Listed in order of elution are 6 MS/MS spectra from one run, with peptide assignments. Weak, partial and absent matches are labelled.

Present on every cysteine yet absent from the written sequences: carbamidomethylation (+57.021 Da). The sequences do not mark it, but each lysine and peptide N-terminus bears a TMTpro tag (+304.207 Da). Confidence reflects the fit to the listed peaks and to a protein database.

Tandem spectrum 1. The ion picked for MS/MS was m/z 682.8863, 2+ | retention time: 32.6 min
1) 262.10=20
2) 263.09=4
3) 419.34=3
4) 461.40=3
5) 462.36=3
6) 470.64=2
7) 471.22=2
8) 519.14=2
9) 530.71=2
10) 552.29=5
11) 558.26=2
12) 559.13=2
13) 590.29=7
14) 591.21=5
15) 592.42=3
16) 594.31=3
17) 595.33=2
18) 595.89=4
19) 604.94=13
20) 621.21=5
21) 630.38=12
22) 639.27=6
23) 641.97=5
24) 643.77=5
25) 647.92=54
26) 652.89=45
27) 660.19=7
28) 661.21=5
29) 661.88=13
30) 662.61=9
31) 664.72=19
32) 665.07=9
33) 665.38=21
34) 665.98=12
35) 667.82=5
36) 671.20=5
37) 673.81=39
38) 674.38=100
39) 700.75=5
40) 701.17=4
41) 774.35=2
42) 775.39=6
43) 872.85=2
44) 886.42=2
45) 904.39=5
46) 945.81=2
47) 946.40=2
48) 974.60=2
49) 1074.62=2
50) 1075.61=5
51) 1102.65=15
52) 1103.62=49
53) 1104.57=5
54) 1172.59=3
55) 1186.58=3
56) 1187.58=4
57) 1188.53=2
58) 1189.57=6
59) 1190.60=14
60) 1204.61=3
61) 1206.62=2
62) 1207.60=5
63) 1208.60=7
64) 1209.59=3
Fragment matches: y2 262.10, b1 461.40, y4 519.14, precursor-H2O²⁺ 673.81, y8-NH3 886.42, a7 1074.62, b7 1102.65, b8-NH3 1172.59, b8 1189.57
Potential peptides: {"RELAAQESR as its M+1 isotope": "favoured"}

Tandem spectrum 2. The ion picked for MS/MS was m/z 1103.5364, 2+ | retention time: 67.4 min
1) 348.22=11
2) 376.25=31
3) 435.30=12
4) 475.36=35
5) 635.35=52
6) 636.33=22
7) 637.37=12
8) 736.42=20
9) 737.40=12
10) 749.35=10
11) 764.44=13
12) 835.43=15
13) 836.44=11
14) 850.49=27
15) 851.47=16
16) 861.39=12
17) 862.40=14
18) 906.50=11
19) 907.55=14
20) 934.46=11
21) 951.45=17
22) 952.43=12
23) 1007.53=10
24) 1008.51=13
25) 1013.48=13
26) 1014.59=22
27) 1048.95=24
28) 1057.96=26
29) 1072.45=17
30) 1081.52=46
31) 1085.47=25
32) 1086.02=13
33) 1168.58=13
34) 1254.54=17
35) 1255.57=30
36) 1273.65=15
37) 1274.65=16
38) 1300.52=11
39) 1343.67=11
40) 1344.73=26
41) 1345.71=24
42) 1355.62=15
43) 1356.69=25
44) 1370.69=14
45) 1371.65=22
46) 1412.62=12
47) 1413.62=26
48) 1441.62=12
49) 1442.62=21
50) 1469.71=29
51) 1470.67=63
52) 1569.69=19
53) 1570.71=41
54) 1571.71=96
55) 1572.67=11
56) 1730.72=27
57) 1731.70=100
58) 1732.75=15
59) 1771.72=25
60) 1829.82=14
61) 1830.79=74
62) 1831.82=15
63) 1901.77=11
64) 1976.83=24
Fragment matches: a1 348.22, b1 376.25, y3 435.30, b2 475.36, y5 or b3 635.35, b4 736.42, b4 iso1 737.40, y6 764.44, y7 835.43, b6 850.49, b6 iso1 851.47, y8 906.50, b7-NH3 934.46, b7 951.45, b7 iso1 952.43, y9 1007.53, y11 1254.54, y12 1355.62, b11 1370.69, y13 1412.62, b12 1441.62, y14 1469.71, y15 1570.71, y16 1730.72, y17 1829.82
Potential peptides: {"AVCTGGTSCTAAEAEFLR as its M+1 isotope": "secure"}

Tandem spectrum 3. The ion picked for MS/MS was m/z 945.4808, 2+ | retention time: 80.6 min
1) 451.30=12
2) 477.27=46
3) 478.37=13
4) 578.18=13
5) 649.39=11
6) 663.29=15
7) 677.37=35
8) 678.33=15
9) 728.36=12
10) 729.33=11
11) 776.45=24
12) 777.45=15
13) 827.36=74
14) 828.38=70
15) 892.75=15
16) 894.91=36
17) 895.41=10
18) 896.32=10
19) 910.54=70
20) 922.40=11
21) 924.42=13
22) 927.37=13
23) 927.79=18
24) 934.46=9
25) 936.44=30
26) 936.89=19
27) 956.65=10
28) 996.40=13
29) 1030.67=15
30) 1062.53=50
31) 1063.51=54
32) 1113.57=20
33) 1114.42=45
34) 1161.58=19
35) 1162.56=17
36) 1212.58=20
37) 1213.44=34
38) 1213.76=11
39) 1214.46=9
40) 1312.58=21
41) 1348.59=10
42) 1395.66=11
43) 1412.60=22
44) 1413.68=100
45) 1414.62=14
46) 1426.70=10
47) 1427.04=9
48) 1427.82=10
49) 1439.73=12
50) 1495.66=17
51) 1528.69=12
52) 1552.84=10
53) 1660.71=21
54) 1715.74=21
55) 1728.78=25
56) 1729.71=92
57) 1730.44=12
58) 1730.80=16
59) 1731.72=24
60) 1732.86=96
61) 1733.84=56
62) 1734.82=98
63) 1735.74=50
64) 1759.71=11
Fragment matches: b2 477.27, b2 iso1 478.37, b3 578.18, a4 649.39, b4 677.37, b4 iso1 678.33, y5 728.36, b5 776.45, b5 iso1 777.45, y6 827.36, y7-H2O 924.42, precursor-H2O²⁺ 936.44, b8 1063.51, y9 1114.42, y10 1213.44, y11 1312.58, b10 1348.59, y12-H2O 1395.66, y12 1413.68, y12 iso1 1414.62, b11 1495.66, y13 1528.69, b12 1552.84, b13 1715.74
Potential peptides: {"GDTVVGN[Deamidated]DVWFGYR": "favoured", "GDTVVGNDVWFGYR as its M+1 isotope": "outside chance"}

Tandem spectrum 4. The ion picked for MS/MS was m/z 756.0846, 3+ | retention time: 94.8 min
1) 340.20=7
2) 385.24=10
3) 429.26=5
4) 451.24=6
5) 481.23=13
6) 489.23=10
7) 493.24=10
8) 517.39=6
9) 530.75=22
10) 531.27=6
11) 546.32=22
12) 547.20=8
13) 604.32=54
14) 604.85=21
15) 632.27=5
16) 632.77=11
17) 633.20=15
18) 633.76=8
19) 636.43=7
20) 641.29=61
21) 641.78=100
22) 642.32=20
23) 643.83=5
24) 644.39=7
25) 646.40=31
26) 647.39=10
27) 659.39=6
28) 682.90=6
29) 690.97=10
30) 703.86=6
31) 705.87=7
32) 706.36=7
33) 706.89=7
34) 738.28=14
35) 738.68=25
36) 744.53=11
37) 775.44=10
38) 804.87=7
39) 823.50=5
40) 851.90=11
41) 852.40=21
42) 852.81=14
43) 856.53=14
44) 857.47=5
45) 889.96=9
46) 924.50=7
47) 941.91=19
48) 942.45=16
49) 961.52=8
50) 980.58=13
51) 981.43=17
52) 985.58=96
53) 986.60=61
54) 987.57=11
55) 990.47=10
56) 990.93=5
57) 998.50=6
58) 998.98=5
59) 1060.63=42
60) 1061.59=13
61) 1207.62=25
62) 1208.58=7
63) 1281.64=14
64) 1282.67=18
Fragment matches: y4 489.23, b2 517.39, y5 546.32, y5 iso1 547.20, y12-H2O²⁺ 632.27, y12²⁺ 641.78, b9²⁺ 643.83, b3 646.40, b3 iso1 647.39, y6 659.39, y13²⁺ 705.87, b5 856.53, b5 iso1 857.47, b14²⁺ 889.96, y9 980.58, b6 985.58, b6 iso1 986.60, b16²⁺ 990.47, y12 1281.64
Potential peptides: {"VIEPLEPGFGYTLGNSLR": "probable"}

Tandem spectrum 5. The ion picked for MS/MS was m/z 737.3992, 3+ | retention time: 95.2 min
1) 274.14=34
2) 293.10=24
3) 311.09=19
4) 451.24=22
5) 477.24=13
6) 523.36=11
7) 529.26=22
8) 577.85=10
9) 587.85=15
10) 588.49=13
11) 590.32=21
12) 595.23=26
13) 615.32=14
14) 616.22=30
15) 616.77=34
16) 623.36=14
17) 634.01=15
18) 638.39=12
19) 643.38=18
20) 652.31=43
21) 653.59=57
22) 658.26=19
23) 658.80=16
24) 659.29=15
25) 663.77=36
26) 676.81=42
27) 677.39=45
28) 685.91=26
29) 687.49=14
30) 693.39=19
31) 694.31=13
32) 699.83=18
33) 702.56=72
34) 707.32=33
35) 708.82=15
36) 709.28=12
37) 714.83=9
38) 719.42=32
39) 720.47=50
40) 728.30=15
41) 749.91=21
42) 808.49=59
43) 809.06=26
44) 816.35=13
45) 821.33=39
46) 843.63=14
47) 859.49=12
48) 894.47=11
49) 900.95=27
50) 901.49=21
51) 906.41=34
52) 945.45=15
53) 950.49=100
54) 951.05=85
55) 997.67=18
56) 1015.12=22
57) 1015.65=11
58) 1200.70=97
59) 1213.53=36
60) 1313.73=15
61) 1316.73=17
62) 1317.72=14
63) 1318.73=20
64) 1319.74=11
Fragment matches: b12²⁺ 702.56, b7 900.95, b16²⁺ 901.49
Potential peptides: {"VAIVGVGNCAASLVQGVEY": "probable"}

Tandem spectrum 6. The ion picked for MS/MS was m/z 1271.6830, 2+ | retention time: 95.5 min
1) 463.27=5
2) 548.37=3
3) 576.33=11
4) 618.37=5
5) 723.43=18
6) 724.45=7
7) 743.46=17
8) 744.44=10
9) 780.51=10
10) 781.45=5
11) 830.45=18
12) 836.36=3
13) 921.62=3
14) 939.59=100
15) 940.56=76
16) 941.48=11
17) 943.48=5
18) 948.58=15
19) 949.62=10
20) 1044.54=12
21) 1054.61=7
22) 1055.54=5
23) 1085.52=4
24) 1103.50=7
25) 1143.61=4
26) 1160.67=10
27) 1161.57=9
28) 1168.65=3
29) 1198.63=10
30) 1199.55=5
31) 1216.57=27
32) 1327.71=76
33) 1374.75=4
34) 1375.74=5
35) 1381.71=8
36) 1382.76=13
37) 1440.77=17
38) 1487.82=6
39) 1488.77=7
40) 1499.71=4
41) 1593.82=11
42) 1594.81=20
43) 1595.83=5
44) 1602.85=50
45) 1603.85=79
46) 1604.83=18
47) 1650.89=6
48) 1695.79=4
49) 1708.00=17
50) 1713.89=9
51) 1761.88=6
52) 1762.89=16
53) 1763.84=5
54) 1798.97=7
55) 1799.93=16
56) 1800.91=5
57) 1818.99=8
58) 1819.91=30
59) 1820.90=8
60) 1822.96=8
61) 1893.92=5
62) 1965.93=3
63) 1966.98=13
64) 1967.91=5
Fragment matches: b2 463.27, a3 548.37, b3 576.33, b4 723.43, b4 iso1 724.45, y7 743.46, y7 iso1 744.44, b5 780.51, b5 iso1 781.45, y9-H2O 921.62, y9 939.59, y9 iso1 940.56, b7 948.58, b7 iso1 949.62, y10 1054.61, y10 iso1 1055.54, b9-NH3 1143.61, b9 1160.67, b11 1374.75, y13 1381.71, b12 1487.82, y15 1593.82, b13 1602.85, y17 1761.88, b15 1798.97, y18 1818.99, y19 1965.93, b17 1966.98, b17 iso1 1967.91
Potential peptides: {"ASLFGPAPDDVLDPVPAADLTR as its M+1 isotope": "secure"}

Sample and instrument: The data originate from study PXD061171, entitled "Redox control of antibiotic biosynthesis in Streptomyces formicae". Sample from Streptomyces formicae. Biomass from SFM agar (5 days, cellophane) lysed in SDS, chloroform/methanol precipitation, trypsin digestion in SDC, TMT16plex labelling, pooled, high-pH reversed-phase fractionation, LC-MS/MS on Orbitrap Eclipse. Sample conditions: material: whole-cell biomass; medium: SFM agar; time: 5 days growth. The enzyme used for digestion was trypsin. Fragmentation was carried out by CID, with Orbitrap Eclipse as the instrument. Fragment masses are of low resolution, good to about 0.5 m/z.